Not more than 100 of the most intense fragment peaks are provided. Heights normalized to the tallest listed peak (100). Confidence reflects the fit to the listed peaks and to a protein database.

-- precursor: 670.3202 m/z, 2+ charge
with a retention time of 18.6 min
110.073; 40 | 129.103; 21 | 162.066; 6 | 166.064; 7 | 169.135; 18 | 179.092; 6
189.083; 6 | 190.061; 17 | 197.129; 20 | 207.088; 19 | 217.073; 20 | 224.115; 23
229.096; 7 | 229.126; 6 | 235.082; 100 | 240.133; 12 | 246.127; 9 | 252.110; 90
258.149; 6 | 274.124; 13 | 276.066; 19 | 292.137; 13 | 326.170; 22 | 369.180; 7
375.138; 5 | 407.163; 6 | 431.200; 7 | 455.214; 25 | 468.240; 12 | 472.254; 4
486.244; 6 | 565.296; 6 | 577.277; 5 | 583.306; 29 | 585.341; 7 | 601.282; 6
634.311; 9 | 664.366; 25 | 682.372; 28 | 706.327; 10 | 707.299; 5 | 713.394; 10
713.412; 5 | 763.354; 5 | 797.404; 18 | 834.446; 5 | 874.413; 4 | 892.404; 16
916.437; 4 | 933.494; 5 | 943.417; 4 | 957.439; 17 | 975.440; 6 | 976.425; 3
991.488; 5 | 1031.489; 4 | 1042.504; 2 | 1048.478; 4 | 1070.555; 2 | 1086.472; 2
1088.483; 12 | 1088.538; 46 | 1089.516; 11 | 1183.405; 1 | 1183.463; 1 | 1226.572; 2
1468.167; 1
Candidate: NHPVEEKVDC[Carbamidomethyl]I
Chance of being right: 99%
Lower-ranked matches: none close
Mods: carbamidomethylation on C10; Molecular formula: C56H90N16O20S; Calculated monoisotopic mass: 1338.6238 Da; Mass error: +1.5 ppm; Share of listed intensity explained: 55%; Protein match: N(4)-(Beta-N-acetylglucosaminyl)-L-asparaginase (AGA, G1SGN6); Protein positions: 336-346; Species: Oryctolagus cuniculus; Observed mass: 1338.626 Da; Order not shown by the fragments: N1-H2, K7-V8, C10-I11
Peak identities: 110.073 -> Imm-H, 169.135 -> int. PV-CO, 197.129 -> int. PV, 224.115 -> a2, 235.082 -> b2-NH3, 252.110 -> b2, 258.149 -> int. EK, 274.124 -> y2-H2O, 276.066 -> int. DC[Carbamidomethyl], 292.137 -> y2, 375.138 -> int. VDC[Carbamidomethyl], 407.163 -> y3, 431.200 -> b4-NH3, 455.214 -> int. PVEE, 577.277 -> b5, 634.311 -> y5, 706.327 -> b6, 763.354 -> y6, 874.413 -> y7-H2O, 892.404 -> y7, 916.437 -> b8-NH3, 933.494 -> b8, 991.488 -> y8, 1031.489 -> b9-NH3, 1088.538 -> y9

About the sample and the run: Sampled organism(s): Oryctolagus cuniculus. For digestion, trypsin was used. The instrument used was TripleTOF 5600.